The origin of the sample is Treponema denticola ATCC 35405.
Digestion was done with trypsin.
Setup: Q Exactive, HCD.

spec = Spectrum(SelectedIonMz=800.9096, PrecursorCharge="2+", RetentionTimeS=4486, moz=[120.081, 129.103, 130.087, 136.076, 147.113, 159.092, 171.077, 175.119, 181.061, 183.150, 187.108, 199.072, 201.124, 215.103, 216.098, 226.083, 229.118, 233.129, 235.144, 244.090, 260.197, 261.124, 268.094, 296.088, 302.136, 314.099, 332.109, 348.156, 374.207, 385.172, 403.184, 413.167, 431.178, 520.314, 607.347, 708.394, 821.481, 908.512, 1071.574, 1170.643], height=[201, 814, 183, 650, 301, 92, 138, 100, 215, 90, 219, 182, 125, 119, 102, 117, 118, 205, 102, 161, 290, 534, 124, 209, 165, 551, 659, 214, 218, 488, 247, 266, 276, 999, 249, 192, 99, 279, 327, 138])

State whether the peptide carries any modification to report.
No, nothing to report.

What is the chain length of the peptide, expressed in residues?
Residues: 14.

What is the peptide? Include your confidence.
1. ESDVVYSLTSPYIK [confident, 99%]

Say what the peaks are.
y1+ (147.113) | y2+ (260.197) | y4+ (520.314) | y5+ (607.347) | y6+ (708.394) | y7+ (821.481) | y8+ (908.512) | y9+ (1071.574) | y10+ (1170.643) | b3+ (332.109) | b4+ (431.178) | y1-H2O+ (129.103) | y1-NH3+ (130.087) | b2-H2O+ (199.072) | b3-H2O+ (314.099) | b4-H2O+ (413.167) | a4+ (403.184) | internal-DV-CO (187.108) | internal-SL (201.124) | internal-DV (215.103) | internal-PY-CO (233.129) | internal-PY (261.124) | internal-SDV (302.136) | internal-SPY (348.156) | internal-PYI (374.207) | Imm-Y (136.076)

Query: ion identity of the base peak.
m/z 520.314 is identified as y4+, representing the last 4 residues (PYIK), charge 1+.

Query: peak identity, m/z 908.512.
The m/z 908.512 peak is y8+, meaning the last 8 residues (SLTSPYIK), charge 1+.